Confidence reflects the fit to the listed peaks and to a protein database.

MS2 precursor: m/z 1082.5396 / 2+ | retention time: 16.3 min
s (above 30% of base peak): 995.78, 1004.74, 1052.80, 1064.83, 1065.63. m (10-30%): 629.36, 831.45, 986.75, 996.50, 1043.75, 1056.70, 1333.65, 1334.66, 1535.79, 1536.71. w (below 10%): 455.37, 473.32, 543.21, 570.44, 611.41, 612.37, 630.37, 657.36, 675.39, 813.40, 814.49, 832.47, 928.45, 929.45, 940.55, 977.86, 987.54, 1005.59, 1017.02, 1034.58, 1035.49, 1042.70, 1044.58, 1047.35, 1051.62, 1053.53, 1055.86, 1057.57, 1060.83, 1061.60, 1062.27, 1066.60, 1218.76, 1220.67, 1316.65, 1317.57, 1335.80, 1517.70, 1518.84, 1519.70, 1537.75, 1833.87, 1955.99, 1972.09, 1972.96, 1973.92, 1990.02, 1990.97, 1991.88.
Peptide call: RQEEVVYVTNDSDQGLRR, confident
Calculated monoisotopic mass: 2163.0669 Da; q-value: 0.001; Protein's organism: Trypanosoma brucei; Residues the ladder does not order: Q2-E4, V5-N10, S12-D13, Q14-L16
Assigned peaks:
  629.36 y5+
  831.45 y7+ +SD
  1004.74 y17++
  543.21 b4+
  1218.76 b10+
  1333.65 b11+ +D
  1535.79 b13+ +SD
  1833.87 b16+ +QGL
  611.41 y5-H2O+
  813.40 y7-H2O+
  928.45 y8-H2O+
  1316.65 b11-NH3+
  1517.70 b13-H2O+
  1518.84 b13-NH3+
  1972.09 b17-H2O+
  1972.96 b17-NH3+
  986.75 b8-NH3+ or b17-H2O++
  995.78 b17++ or y17-H2O++
  630.37 y5+ isotope
  832.47 y7+ isotope
  1317.57 b11-NH3+ isotope
  1334.66 b11+ isotope
  1519.70 b13-NH3+ isotope
  1536.71 b13+ isotope
  1973.92 b17-NH3+ isotope

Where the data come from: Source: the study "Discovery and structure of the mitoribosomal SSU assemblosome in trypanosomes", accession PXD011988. Sample from Trypanosoma brucei brucei TREU927. Conditions of this sample: strain: TREU927; material: affinity-purified mitoribosomal small subunit assembly intermediate. The sample was digested using trypsin. Data acquired on LTQ Orbitrap Elite. The fragment scans are low resolution (about ±0.5 m/z).